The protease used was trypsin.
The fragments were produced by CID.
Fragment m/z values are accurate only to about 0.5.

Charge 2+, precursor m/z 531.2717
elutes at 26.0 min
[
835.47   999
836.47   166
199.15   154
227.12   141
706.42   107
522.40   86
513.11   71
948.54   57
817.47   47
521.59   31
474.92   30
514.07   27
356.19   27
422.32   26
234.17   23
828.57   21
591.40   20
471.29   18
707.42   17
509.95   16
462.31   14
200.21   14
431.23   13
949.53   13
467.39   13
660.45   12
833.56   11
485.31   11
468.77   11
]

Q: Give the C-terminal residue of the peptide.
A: Lysine, K.

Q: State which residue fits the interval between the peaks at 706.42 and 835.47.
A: A difference of 129.05 is observed; it matches glutamate (E), residue mass 129.04.

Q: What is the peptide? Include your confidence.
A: IIEDEEVSK (confidence 99%)

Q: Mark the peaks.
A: 199.15 = a2+, 227.12 = b2+, 234.17 = y2+, 356.19 = b3+, 471.29 = b4+, 474.92 = y8++, 522.40 = parent-H2O++, 591.40 = y5+, 706.42 = y6+, 707.42 = y6+ isotope, 817.47 = y7-H2O+, 828.57 = b7+, 835.47 = y7+, 836.47 = y7+ isotope, 948.54 = y8+, 949.53 = y8+ isotope

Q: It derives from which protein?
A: Ig-like domain (Group 3) (SAMN02745229_03264, A0A1M6C3D4, Butyrivibrio fibrisolvens), residues 1358 to 1366.

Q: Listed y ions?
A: y2, y5, y6, y7 and y8.

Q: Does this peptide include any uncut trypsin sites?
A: Missed sites: 0.

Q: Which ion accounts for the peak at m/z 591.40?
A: You are looking at y5+ at m/z 591.40, which corresponds to the last 5 residues (EEVSK), charge 1+.